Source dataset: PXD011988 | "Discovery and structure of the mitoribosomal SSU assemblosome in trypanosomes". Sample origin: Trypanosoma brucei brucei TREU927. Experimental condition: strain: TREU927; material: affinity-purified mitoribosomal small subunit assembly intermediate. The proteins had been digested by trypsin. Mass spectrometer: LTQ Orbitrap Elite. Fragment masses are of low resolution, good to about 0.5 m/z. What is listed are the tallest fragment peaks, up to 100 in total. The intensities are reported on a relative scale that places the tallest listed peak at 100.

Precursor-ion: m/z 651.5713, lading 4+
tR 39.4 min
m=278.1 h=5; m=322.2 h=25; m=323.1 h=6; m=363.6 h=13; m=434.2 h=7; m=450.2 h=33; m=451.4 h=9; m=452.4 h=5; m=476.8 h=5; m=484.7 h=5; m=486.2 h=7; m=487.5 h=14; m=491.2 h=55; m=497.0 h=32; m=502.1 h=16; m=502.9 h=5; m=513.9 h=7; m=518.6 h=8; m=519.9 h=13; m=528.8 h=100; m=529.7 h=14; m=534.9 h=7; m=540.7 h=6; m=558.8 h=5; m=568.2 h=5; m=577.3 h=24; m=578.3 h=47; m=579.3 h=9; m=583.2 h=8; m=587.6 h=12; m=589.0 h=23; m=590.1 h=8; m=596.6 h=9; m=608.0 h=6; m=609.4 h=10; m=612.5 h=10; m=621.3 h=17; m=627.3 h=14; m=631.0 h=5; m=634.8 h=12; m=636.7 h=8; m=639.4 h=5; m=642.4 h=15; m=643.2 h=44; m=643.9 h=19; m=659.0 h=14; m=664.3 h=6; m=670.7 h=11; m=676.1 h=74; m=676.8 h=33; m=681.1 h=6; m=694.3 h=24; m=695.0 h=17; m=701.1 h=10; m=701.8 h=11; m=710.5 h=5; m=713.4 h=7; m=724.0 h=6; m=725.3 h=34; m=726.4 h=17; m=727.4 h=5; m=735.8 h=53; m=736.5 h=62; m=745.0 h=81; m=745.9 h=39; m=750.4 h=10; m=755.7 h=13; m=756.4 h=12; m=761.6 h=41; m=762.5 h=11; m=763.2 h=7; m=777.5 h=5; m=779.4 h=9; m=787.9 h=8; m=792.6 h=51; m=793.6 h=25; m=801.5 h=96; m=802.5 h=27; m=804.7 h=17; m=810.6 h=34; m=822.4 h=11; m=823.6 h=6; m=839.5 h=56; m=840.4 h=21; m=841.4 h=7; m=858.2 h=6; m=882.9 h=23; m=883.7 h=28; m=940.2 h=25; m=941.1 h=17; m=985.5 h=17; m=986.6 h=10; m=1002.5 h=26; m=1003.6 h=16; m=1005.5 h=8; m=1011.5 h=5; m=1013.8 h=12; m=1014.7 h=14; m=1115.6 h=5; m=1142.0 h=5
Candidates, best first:
1) RVTEVHETNSYATLYNFQQFR [secure]
Explained intensity: 46% | Backbone bonds with an ion: 12 of 20 | Protein match: Spliced leader RNA PSE-promoter transcription factor, putative (Tb07.27M11.650, Q57WR3) | Location: 502-522 | Organism: Trypanosoma brucei | Observed mass: 2602.256 Da | Residues the ladder does not order: R1-E4, V5-T8, N9-S10, F20-R21
Peak labels:
801.5,b14++
745.0,b13++
676.1,b17+++
839.5,y6
735.8,b13-H2O++
792.6,b14-H2O++
578.3,y4
761.6,b19+++
725.3,y5
450.2,y3
497.0,b13+++
1002.5,y7
322.2,y2
940.2,b16++
577.3,b10++
694.3,b12++
882.9,b15++
840.4,y6 M+1
726.4,y5 M+1
1003.6,y7 M+1
659.0,b11++
1013.8,b17++
822.4,y6-NH3
579.3,y4 M+1
451.4,y3 M+1
486.2,b4
823.6,y6-NH3 M+1
1115.6,y8
476.8,b8++